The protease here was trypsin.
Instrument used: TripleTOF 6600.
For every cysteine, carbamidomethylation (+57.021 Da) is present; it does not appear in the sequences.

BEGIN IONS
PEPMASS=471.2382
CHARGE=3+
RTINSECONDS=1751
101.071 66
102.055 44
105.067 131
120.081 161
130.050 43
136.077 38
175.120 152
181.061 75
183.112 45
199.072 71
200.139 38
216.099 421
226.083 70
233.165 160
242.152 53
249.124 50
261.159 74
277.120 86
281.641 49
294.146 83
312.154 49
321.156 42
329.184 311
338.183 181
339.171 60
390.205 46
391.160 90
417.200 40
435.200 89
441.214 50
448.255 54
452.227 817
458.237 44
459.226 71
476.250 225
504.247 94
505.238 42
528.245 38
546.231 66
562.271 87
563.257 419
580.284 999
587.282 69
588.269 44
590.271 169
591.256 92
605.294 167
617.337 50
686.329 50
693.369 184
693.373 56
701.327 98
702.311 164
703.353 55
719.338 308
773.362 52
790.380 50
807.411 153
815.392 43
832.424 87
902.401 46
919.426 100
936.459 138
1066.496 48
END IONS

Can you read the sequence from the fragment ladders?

Precursor (3+) at m/z 471.2382: neutral mass 1410.693 Da.

y series, C-terminal end first, starting from the mass of water plus a proton (19.018):
y1 175.120: +156.102 = R
y2 338.183: +163.063 = Y
y3 452.227: +114.044 = N
y4 580.284: +128.057 = Q
y5 693.369: +113.085 = L/I
y6 807.411: +114.042 = N
y7 936.459: +129.048 = E
MH+ minus the last y ion: 475.24 = a stretch of undetermined residues

b series, read from the N-terminus, starting from a proton (1.007):
b2 216.099: +215.092 = possibly N + T, or Q + S (order not shown)
b3 329.184: +113.085 = L/I
b4 476.250: +147.066 = F
b5 605.294: +129.044 = E
b6 719.338: +114.044 = N
b7 832.424: +113.086 = L/I

Putting the steps together: {215.092}LFENLQNYR. This is not a full sequence. I and L are not distinguished.

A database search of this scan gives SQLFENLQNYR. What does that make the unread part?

SQ accounts for the 215.092 gap (calc. 215.091).
The peptide's calculated mass is 1410.689 Da.

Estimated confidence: 0.98
Peaks accounted for:
y1 175.120
y2 338.183
y3 452.227
y4 580.284
y5 693.369
y6 807.411
y7 936.459
b2 216.099
b3 329.184
b4 476.250
b5 605.294
b6 719.338
b7 832.424
y2-NH3 321.156
y3-NH3 435.200
y4-H2O 562.271
y4-NH3 563.257
y6-NH3 790.380
y7-NH3 919.426
y8-NH3 1066.496
b2-NH3 199.072
b3-NH3 312.154
b4-H2O 458.237
b4-NH3 459.226
b5-H2O 587.282
b5-NH3 588.269
b6-H2O 701.327
b6-NH3 702.311
b7-NH3 815.392
a4 448.255
LF-CO internal 233.165
QL internal 242.152
FE-CO internal 249.124
LF internal 261.159
FE internal 277.120
LFE internal 390.205
FEN internal 391.160
LFEN internal 504.247
Q immonium 101.071
E immonium 102.055
F immonium 120.081
Y immonium 136.077